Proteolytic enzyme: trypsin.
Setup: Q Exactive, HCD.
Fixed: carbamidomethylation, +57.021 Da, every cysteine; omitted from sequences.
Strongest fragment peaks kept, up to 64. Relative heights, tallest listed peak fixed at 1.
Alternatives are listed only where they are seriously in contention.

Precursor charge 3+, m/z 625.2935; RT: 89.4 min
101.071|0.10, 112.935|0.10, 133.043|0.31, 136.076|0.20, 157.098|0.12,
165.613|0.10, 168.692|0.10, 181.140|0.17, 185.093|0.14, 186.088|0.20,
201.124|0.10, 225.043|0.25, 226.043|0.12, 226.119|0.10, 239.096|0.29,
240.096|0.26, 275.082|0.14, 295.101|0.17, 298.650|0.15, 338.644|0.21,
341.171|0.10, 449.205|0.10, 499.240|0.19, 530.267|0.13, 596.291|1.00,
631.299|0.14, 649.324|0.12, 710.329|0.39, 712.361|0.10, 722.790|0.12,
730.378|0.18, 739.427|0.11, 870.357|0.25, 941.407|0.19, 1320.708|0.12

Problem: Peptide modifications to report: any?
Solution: Yes. Mods: a heavy SILAC label on R17.

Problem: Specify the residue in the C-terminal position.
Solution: That is arginine (R).

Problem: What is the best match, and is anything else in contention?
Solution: SPYTVTVGQACNPSACR[+6.0201]
Probability correct: 0.99
Not ruled out: none

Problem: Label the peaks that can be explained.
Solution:
596.29,y5
710.33,y6
133.04,C(cam) immonium
136.08,Y immonium
186.09,internal GQ
941.41,y8
499.24,y4
730.38,b7-H2O
181.14,y1
298.65,y5++
275.08,internal CN
185.09,b2
530.27,b5-H2O
649.32,b6
157.10,a2
101.07,Q immonium
341.17,y2
201.12,internal TV
449.21,b4

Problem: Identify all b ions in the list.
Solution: b2, b4 and b6.

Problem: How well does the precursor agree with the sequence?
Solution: The computed m/z is 625.2924; the error is therefore +1.7 ppm.